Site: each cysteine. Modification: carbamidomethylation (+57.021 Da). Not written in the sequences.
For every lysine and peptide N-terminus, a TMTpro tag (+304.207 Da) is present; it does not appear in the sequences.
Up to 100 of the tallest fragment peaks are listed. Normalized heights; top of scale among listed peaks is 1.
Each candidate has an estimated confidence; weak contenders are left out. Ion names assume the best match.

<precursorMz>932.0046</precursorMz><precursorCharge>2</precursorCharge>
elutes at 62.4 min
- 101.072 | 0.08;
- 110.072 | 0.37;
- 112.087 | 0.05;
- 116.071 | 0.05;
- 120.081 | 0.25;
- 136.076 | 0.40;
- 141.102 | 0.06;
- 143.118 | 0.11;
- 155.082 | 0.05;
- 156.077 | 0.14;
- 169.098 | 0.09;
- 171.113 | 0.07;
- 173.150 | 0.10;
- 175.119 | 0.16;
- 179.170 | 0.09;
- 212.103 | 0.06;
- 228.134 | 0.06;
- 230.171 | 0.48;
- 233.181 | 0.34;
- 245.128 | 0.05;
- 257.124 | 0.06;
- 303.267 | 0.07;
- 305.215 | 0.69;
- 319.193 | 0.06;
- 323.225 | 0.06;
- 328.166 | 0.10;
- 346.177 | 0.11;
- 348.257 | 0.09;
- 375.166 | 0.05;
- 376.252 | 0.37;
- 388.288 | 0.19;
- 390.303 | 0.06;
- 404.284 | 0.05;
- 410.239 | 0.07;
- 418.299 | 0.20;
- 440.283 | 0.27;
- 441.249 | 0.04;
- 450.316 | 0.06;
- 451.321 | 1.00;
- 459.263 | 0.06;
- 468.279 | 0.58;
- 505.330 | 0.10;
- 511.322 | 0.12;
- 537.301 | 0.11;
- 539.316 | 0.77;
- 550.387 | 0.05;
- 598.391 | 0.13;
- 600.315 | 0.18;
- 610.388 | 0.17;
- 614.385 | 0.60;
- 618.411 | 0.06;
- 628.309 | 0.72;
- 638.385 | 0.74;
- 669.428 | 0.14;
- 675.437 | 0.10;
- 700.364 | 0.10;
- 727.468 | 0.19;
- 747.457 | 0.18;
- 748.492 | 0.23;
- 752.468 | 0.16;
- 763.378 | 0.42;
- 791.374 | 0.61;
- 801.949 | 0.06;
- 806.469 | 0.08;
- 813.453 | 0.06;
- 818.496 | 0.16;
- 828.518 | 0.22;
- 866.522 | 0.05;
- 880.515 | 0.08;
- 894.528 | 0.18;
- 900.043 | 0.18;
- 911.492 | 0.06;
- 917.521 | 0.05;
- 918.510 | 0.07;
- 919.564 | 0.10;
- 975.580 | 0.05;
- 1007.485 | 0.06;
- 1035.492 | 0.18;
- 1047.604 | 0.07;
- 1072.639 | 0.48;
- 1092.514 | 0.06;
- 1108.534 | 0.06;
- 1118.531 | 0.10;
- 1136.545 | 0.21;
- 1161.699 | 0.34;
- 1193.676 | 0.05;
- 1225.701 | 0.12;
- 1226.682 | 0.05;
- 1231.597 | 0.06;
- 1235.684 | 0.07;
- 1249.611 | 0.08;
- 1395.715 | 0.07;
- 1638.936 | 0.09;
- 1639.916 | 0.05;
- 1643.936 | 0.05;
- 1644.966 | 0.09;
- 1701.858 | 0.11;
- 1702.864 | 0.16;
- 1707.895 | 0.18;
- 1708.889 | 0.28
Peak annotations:
- y1, 451.321
- y2, 614.385
- y3, 727.468
- y4, 828.518
- y5, 975.580
- y6, 1072.639
- b1, 468.279
- b2, 628.309
- b3, 791.374
- b5, 1035.492
- b6, 1136.545
- b6-H2O, 1118.531
- a1, 440.283
- a2, 600.315
- a3, 763.378
- internal PFT-H2O, 328.166
- internal PFT, 346.177
- internal PFTI, 459.263
- F immonium, 120.081
- Y immonium, 136.076
- intact tag, 305.215
ID: YCYPFTIYK (99%)
Mass error: +0.7 ppm | Matched intensity: 42% | Bond coverage: 8 of 8 | Protein: Dedicator of cytokinesis protein 11 (DOCK11, Q5JSL3) | Species: Homo sapiens | Measured neutral mass: 1861.995 Da

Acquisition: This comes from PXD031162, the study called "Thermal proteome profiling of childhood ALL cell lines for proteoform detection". Sampled organism(s): Homo sapiens. Conditions of this sample: material: cells; health: childhood B cell precursor acute lymphoblastic leukemia; extract: soluble protein after heat treatment; fraction: 55. The peptides result from digestion with trypsin. Mass spectrometer Q Exactive HF, fragmentation HCD.